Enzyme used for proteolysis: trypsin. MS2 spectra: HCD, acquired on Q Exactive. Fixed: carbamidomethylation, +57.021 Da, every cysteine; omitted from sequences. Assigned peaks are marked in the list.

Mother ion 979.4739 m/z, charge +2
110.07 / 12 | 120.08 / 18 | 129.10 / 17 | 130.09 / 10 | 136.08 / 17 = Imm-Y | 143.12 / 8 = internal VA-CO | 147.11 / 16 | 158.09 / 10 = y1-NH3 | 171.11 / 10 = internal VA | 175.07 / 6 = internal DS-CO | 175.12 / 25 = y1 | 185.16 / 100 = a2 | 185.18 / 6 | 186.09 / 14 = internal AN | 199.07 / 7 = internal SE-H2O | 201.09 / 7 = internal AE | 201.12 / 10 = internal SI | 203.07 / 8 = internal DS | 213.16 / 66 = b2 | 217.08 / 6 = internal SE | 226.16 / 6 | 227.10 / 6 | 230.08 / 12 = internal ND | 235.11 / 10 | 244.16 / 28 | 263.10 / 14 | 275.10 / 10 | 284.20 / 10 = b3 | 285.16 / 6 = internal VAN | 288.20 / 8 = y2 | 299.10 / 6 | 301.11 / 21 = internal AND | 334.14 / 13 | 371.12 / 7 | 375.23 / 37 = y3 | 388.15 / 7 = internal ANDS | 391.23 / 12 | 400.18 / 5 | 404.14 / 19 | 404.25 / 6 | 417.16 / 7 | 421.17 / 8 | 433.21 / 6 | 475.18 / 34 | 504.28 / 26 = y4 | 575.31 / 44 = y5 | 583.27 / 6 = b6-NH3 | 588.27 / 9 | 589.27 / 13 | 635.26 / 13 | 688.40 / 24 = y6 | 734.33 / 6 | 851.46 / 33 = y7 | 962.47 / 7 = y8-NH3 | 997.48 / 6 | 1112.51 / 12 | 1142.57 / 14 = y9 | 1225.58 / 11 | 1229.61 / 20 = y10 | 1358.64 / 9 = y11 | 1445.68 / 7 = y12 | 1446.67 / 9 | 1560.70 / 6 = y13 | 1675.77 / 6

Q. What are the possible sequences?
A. LVANDSESYQYLAESIR
Assignment confidence: confident, 99%
Could also be: n/a

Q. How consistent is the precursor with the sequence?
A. A theoretical m/z of 979.4787 puts the error at -4.9 ppm.

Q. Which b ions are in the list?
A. b2 and b3.